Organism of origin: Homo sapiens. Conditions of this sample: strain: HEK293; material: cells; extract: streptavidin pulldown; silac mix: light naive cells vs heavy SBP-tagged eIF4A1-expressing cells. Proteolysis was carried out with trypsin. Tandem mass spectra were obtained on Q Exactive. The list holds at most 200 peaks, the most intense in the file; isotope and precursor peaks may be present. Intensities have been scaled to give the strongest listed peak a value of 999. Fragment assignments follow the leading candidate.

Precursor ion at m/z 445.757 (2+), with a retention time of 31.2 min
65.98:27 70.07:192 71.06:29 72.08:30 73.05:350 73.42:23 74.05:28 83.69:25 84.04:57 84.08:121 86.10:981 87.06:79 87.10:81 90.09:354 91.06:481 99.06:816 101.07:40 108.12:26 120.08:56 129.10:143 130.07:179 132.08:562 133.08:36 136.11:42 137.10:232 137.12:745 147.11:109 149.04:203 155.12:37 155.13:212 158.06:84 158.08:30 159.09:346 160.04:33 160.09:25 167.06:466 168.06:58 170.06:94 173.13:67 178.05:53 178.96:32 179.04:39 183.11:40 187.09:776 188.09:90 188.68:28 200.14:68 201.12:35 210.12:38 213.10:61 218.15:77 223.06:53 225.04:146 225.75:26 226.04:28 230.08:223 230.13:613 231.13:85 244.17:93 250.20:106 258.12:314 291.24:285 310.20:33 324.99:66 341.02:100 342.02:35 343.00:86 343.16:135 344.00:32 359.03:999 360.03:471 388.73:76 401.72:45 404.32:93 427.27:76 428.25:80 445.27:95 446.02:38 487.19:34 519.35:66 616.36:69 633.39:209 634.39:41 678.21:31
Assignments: [(155.13, "y1"), (291.24, "y2"), (404.32, "y3"), (519.35, "y4"), (633.39, "y5"), (258.12, "b2"), (487.19, "b4"), (137.12, "y1-H2O"), (616.36, "y5-NH3"), (401.72, "y6-NH3(2+)"), (230.13, "a2"), (343.16, "int. NDI"), (86.10, "immonium L/I"), (87.06, "immonium N"), (159.09, "immonium W"), (87.10, "immonium L/I+i"), (160.09, "immonium W+i"), (231.13, "a2+i"), (634.39, "y5+i")]
Hits:
1. AWNDIK(+8.01)K(+8.01) (75%)
Precursor neutral mass: 889.499 Da